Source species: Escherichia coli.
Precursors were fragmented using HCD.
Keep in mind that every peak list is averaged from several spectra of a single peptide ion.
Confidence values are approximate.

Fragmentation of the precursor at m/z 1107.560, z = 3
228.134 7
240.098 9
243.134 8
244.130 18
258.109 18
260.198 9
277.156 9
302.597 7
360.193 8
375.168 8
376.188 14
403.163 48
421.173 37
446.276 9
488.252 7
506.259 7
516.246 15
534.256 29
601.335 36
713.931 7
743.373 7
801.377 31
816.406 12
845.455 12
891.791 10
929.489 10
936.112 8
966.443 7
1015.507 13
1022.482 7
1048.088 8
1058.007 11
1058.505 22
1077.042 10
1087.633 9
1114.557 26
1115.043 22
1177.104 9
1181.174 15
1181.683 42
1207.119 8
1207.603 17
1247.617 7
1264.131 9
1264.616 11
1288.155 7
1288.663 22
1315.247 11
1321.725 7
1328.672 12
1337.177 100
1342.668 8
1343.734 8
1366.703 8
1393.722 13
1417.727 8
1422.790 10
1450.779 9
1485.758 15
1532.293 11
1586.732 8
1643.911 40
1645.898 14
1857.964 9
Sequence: EQYLIPYF(deam)ISAHPGTRDEDMVNLALWLK (prob. 0.90)
Modifications: deamidation on F8; Formula: C154H230N36O44S; Matched intensity: 28%; Organism: Escherichia coli; Stretches of unproven order: E1-Q2, I5-Y7, F8-I9, S10-H12, P13-D19, M20-L25, L27-K28
What each peak is: b2-H2O at 240.098, b2 at 258.109, y2 at 260.198, b3-H2O at 403.163, b3 at 421.173, y3 at 446.276, a4 at 506.259, b4-H2O at 516.246, b4 at 534.256, y16(2+) at 929.489, y19(2+) at 1077.042, y9 at 1087.633, y21(2+) at 1207.603, y23-H2O(2+) at 1328.672, y25(2+) at 1450.779, y26(2+) at 1532.293, y16 at 1857.964